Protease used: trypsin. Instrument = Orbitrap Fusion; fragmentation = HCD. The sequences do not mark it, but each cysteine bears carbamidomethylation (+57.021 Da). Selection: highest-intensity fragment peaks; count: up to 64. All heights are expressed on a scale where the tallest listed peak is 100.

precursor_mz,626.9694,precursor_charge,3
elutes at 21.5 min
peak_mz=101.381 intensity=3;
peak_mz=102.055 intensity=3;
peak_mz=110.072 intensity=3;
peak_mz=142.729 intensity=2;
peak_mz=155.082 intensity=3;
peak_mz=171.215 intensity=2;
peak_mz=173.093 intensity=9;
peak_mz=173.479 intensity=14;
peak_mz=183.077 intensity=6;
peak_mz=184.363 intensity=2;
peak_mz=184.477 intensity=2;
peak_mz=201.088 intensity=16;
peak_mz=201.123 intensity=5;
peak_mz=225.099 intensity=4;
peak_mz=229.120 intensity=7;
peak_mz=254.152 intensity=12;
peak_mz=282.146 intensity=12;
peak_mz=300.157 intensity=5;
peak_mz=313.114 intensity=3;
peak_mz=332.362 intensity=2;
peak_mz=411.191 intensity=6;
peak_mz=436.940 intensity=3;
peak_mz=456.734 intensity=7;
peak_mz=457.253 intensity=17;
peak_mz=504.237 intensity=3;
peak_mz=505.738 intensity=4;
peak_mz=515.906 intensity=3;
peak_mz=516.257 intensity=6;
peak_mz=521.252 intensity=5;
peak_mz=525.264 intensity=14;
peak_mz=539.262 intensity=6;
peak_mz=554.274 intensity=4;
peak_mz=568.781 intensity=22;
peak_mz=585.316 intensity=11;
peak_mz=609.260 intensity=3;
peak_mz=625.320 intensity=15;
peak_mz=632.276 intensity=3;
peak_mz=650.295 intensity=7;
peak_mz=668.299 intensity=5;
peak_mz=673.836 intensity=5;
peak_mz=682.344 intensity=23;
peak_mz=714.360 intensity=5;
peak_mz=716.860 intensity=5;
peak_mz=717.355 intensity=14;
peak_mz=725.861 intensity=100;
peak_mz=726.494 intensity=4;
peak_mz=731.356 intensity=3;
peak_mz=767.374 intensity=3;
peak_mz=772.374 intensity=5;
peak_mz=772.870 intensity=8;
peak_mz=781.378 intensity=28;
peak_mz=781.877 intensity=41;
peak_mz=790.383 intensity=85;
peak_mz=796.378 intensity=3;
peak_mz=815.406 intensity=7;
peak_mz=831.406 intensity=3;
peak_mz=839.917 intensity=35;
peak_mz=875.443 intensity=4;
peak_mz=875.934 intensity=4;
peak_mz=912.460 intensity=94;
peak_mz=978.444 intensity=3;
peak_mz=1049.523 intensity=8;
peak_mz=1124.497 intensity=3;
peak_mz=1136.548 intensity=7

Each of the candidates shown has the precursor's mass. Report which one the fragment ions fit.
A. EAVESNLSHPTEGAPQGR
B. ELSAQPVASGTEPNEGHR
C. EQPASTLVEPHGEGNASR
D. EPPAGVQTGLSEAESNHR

A, which is EAVESNLSHPTEGAPQGR. Matched b and y ions: 18 for A, 1 for B, 1 for C and 2 for D.

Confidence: secure, 99%
Identified fragments: 457.253 y4, 585.316 y6, 714.360 y7, 815.406 y8, 912.460 y9, 456.734 y9^2, 1049.523 y10, 525.264 y10^2, 1136.548 y11, 568.781 y11^2, 625.320 y12^2, 682.344 y13^2, 725.861 y14^2, 790.383 y15^2, 839.917 y16^2, 875.443 y17^2, 201.088 b2, 300.157 b3, 516.257 y10-H2O^2, 673.836 y13-NH3^2, 716.860 y14-H2O^2, 781.378 y15-H2O^2, 831.406 y16-NH3^2, 183.077 b2-H2O, 282.146 b3-H2O, 411.191 b4-H2O, 102.055 a1, 173.093 a2, 201.123 int. LS, 225.099 int. SH, 229.120 int. VE, 110.072 immonium H, 781.877 y15-H2O^2+i